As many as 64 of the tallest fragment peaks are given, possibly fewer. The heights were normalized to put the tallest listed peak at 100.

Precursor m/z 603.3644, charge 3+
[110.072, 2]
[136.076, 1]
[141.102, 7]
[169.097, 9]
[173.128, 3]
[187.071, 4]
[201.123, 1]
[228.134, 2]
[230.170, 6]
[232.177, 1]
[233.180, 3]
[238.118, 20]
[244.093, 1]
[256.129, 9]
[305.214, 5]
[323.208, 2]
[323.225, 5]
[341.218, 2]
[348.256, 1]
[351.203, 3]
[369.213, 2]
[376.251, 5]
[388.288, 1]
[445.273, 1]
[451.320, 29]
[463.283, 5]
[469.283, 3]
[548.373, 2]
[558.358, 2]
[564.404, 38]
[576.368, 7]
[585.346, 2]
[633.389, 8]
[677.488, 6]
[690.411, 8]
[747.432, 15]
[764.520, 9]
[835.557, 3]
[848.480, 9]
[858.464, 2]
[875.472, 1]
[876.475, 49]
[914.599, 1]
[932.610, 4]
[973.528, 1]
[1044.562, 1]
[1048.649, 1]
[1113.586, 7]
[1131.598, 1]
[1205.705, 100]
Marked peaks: y1 at 451.320, y2 at 564.404, y3 at 677.488, y4 at 764.520, y5 at 835.557, y6 at 932.610, b1 at 376.251, b2 at 463.283, b3 at 576.368, b4 at 633.389, b5 at 690.411, b6 at 747.432, b7 at 876.475, b8 at 973.528, b9 at 1044.562, b10 at 1131.598, y6-H2O at 914.599, b2-H2O at 445.273, b3-H2O at 558.358, b7-H2O at 858.464, b10-H2O at 1113.586, a1 at 348.256, a3 at 548.373, a7 at 848.480, PA-CO internal at 141.102, PA internal at 169.097, SL-CO internal at 173.128, GE internal at 187.071, SL internal at 201.123, LGG internal at 228.134, PAS-H2O internal at 238.118, GGE internal at 244.093, PAS internal at 256.129, PASI internal at 369.213, whole tag at 305.214
Interpretation: [+304.2071]-ASLGGGEPASIIK[+304.2071]
How sure: secure
Alternatives: n/a
Formula: C68[13C]14H140N16[15N]4O24 | Calculated monoisotopic mass: 1807.0700 Da | Explained intensity: 67% | Cleavages seen: 12 of 12 | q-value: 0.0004 | Stretches of unproven order: none

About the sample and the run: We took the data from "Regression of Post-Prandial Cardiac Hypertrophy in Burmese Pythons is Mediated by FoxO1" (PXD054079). Species sampled: Python bivittatus. Sample conditions: material: heart ventricle tissue; mixed: pooled feeding timepoints (TMT multiplex). The proteins were cleaved with trypsin. The spectra were recorded on Q Exactive HF-X. Fragment peaks have been charge-reduced to 1+ wherever their charge could be determined.